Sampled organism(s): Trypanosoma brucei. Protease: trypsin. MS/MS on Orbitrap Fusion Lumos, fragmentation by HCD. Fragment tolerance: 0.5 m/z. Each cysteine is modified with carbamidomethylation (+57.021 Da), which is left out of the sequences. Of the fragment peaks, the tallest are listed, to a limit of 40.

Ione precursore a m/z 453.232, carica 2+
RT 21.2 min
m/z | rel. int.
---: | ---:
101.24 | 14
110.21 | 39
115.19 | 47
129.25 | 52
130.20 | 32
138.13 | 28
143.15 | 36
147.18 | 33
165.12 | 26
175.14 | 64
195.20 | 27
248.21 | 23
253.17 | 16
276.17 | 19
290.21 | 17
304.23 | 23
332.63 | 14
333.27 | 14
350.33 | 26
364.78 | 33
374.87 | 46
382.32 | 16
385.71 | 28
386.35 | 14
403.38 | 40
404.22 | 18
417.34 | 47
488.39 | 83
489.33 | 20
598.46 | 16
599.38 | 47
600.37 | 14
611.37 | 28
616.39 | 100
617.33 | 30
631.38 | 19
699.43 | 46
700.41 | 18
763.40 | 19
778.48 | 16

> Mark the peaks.
175.14 -> y1; 304.23 -> y2; 417.34 -> y3; 488.39 -> y4; 616.39 -> y5; 763.40 -> y6; 382.32 -> y6^2; 143.15 -> b2; 290.21 -> b3; 115.19 -> a2; 617.33 -> y5 13C

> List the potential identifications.
AAM[+15.9949]QALER - 99%

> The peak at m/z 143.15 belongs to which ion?
The peak at m/z 143.15 is the ion b2, which here means the first 2 residues (AA), charge 1+.